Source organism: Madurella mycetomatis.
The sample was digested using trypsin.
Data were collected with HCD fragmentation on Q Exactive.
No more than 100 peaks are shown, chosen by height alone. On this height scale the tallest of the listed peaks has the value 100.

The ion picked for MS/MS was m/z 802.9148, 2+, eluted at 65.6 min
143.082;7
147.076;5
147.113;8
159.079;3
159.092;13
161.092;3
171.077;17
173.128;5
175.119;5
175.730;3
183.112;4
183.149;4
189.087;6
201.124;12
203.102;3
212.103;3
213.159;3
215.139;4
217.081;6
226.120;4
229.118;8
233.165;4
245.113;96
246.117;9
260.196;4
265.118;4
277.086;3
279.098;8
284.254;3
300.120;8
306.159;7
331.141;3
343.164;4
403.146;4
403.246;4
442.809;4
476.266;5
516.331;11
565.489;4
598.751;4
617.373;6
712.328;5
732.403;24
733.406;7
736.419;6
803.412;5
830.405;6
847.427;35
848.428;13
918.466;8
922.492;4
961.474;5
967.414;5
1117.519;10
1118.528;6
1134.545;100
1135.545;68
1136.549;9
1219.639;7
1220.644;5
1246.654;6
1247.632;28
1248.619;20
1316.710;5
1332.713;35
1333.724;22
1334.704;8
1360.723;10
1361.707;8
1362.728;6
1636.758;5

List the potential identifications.
RVFITDDATDLIPE
Certainty: secure, 99%

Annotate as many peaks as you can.
b10 1134.545
y2 245.113
b10 13C 1135.545
b7 847.427
a12 1332.713
b11 1247.632
b6 732.403
a12 13C 1333.724
b7 13C 848.428
internal DL-28 201.124
b4 516.331
b12 1360.723
b10-17 1117.519
y2 13C 246.117
b10 13C2 1136.549
internal DL 229.118
b8 918.466
b6 13C 733.406
a11 1219.639
internal TD-28 189.087
b10-17 13C 1118.528
internal TD 217.081
b7-17 830.405
b5 617.373
a11 13C 1220.644
b3 403.246
internal TDDA 403.146
internal IT 215.139

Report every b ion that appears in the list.
b3, b4, b5, b6, b7, b8, b10, b11 and b12.

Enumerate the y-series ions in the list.
y2.

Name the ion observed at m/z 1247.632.
m/z 1247.632 is b11: the first 11 residues (RVFITDDATDL), charge 1+.